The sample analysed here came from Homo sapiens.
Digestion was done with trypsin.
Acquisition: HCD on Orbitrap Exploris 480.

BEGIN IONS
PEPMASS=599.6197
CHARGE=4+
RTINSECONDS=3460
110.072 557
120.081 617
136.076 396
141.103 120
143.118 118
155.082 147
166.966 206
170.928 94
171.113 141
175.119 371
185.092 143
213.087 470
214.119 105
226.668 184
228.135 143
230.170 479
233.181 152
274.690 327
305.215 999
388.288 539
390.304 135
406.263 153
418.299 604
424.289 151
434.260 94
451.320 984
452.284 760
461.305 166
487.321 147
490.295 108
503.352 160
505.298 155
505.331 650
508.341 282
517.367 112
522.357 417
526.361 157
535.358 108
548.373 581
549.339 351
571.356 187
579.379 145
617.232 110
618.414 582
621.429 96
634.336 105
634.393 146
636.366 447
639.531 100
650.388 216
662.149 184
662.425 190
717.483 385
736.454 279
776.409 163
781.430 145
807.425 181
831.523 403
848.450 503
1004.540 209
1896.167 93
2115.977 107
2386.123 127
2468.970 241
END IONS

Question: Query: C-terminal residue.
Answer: K, that is, lysine.

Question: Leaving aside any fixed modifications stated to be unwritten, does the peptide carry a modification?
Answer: Yes, as follows: a TMTpro tag on the N-terminus, a TMTpro tag on K11 and a TMTpro tag on K14.

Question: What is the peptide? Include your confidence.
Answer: {"[TMTpro]-ISMPDVGLNLK[TMTpro]APK[TMTpro]": 0.99}

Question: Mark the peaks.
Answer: 274.69: y2++, 305.22: cleaved tag, 390.30: a1, 418.30: b1, 451.32: y1, 487.32: b2-H2O, 505.33: b2, 526.36: y4++, 548.37: y2, 636.37: b3, 848.45: b5, 1004.54: b7

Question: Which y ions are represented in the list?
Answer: y1, y2 and y4.